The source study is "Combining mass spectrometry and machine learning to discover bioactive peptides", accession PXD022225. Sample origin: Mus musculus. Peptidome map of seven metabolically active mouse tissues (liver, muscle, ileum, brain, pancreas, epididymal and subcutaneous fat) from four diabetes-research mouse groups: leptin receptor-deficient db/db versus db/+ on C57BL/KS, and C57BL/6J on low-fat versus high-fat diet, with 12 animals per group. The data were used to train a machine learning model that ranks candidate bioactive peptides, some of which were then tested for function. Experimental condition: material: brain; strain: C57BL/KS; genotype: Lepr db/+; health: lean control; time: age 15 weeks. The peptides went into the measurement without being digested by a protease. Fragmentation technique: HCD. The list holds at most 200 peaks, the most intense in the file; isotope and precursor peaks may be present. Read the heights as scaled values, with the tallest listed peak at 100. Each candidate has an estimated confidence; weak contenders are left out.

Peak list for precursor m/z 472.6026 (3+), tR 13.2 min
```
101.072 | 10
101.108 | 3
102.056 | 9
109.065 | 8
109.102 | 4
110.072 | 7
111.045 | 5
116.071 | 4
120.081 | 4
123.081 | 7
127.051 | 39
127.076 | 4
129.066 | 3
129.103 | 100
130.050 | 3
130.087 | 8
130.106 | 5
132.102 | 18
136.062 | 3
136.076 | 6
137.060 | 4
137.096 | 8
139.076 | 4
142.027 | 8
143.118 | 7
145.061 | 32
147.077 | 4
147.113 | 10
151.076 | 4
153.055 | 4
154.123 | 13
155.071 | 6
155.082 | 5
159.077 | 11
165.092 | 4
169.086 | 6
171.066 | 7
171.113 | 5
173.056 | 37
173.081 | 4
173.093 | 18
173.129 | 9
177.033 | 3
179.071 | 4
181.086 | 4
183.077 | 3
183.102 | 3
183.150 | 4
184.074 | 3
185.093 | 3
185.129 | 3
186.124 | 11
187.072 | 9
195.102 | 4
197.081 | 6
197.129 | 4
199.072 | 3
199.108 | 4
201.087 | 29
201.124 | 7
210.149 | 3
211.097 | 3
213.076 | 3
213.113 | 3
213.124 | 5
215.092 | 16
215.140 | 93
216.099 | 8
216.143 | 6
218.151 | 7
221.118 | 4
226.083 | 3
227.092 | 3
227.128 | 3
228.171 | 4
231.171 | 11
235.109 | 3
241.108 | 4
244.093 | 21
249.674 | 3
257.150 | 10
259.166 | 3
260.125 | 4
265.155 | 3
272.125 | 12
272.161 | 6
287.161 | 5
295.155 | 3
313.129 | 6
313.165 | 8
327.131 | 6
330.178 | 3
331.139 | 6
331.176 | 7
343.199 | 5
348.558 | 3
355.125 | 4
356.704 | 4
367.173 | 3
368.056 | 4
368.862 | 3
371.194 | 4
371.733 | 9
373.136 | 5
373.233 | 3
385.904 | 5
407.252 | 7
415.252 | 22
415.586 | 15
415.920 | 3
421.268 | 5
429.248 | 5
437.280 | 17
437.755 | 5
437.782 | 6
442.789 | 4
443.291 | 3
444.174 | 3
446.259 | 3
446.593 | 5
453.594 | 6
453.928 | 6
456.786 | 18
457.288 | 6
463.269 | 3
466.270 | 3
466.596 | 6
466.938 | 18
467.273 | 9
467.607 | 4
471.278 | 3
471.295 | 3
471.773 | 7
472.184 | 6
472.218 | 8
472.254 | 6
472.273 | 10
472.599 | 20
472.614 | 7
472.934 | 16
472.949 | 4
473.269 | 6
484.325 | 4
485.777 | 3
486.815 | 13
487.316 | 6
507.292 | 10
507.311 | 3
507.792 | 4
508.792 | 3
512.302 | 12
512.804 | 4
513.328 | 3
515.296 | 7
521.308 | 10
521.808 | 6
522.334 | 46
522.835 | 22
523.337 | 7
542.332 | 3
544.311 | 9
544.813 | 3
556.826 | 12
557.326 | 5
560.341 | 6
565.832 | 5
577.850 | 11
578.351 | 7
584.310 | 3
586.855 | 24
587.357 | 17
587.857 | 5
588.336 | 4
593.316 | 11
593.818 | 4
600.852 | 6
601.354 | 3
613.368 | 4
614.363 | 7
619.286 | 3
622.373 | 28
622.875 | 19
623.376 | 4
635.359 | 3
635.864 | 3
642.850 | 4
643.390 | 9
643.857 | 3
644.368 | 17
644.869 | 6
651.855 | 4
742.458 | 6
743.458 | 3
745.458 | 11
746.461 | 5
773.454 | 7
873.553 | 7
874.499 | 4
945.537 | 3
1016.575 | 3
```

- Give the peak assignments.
  132.10: y1 | 231.17: y2 | 560.34: y6 | 745.46: y8 | 373.23: y8(2+) | 873.55: y9 | 437.28: y9(2+) | 486.82: y10(2+) | 522.33: y11(2+) | 586.86: y12(2+) | 622.37: y13(2+) | 415.25: y13(3+) | 453.59: y14(3+) | 173.06: b2 | 244.09: b3 | 373.14: b4 | 444.17: b5 | 593.32: b13(2+) | 642.85: b14(2+) | 542.33: y6-18 | 272.16: y6-17(2+) | 513.33: y11-18(2+) | 577.85: y12-18(2+) | 613.37: y13-18(2+) | 226.08: b3-18 | 355.13: b4-18 | 584.31: b13-18(2+) | 145.06: a2 | 216.10: a3 | 466.60: parent-18(3+) | 472.60: parent(3+) | 272.13: int(AEA) | 330.18: int(GKGS) | 371.19: int(AEAV) | 101.11: K immonium | 102.06: E immonium | 415.59: y13(3+) M+1 | 415.92: y13(3+) M+2 | 437.78: y9(2+) M+1 | 453.93: y14(3+) M+1 | 472.93: parent(3+) M+1 | 473.27: parent(3+) M+2 | 487.32: y10(2+) M+1 | 522.84: y11(2+) M+1 | 523.34: y11(2+) M+2 | 578.35: y12-18(2+) M+1 | 587.36: y12(2+) M+1 | 587.86: y12(2+) M+2 | 593.82: b13(2+) M+1 | 622.88: y13(2+) M+1 | 623.38: y13(2+) M+2 | 746.46: y8 M+1

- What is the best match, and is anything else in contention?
  1. GDAEAVKGKGSGKVL - 99%
Looks chimeric with: KSLAAATGKQELAK (3+), giving 147.11: y1 | 218.15: y2 | 471.30: b5 | 588.34: y5 | 773.45: y7 | 874.50: y8 | 945.54: y9 | 1016.58: y10